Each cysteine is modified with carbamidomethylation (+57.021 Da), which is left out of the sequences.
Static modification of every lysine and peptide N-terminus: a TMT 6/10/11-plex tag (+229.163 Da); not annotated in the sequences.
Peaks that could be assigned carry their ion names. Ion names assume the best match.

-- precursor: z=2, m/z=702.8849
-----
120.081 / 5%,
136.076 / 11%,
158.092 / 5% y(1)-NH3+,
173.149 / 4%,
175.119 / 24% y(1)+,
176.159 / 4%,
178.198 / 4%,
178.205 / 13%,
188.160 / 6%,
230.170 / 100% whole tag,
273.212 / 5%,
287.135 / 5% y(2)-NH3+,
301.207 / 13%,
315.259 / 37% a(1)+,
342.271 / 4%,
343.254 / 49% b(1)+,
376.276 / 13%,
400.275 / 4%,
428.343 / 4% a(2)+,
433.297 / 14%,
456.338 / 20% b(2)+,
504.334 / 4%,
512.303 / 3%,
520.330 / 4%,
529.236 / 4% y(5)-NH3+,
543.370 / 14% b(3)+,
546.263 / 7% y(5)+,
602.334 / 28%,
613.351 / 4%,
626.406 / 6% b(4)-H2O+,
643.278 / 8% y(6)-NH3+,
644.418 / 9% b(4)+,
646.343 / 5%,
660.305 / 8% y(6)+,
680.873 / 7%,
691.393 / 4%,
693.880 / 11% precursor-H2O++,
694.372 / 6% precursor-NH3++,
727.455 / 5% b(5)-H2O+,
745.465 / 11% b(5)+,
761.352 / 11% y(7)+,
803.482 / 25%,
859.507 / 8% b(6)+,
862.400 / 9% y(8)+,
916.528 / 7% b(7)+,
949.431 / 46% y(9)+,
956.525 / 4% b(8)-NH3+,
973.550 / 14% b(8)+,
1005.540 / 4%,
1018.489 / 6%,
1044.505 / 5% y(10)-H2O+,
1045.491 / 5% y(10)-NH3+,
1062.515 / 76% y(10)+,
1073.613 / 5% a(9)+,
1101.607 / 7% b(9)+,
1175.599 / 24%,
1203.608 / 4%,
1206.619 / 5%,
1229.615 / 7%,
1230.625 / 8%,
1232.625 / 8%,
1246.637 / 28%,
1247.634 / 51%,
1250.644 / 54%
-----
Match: IISTTNGGQER
ID confidence: firm, 99%
Error: -1.4 ppm; Explained intensity: 58%; Cleavages seen: 10 of 10; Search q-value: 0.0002; Protein: Amine oxidase [flavin-containing] B (Maob, Q8BW75); Protein's organism: Mus musculus; Order taken from the database: none

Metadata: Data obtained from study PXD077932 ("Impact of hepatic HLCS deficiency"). The sample was taken from Mus musculus. The digesting enzyme was trypsin. Run on Orbitrap Fusion Lumos, fragmented with HCD.